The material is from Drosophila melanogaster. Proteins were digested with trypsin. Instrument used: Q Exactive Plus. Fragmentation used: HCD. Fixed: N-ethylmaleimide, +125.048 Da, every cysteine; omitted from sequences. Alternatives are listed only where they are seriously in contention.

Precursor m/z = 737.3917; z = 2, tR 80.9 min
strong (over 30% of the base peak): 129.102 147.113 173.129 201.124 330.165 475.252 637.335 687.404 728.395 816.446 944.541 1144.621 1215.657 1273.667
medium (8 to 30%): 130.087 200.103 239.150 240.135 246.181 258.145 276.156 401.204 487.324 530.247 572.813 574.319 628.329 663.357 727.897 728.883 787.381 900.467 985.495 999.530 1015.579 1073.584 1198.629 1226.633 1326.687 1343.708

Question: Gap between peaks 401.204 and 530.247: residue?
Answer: Difference 129.043, in line with glutamate (E) (residue mass 129.043).

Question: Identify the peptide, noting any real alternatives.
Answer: SIEAEKELVAQEK
Assignment confidence: confident

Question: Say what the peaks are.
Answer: y1 +K (147.113), y2 +E (276.156), y4 +AQ (475.252), y5 +V (574.319), y6 +L (687.404), y7 +E (816.446), y8 +K (944.541), y9 +E (1073.584), y10 +A (1144.621), y10++ (572.813), y11 +E (1273.667), y11++ (637.335), b2 +SI (201.124), b3 +E (330.165), b4 +A (401.204), b5 +E (530.247), b7 +KE (787.381), b8 +L (900.467), b9 +V (999.530), b11 +AQ (1198.629), y1-H2O (129.102), y1-NH3 (130.087), y2-H2O (258.145), y11-H2O++ (628.329), a2 (173.129), precursor-H2O++ (728.395), precursor-NH3++ (728.883), int AQ (200.103)
Further peaks fit a co-eluting peptide: KQAESQIAELQVK, 2+, precursor 736.41. Ions: y2 (246.181), y4 (487.324), b9 (985.495), y9 (1015.579), y11 (1215.657), b11 (1226.633)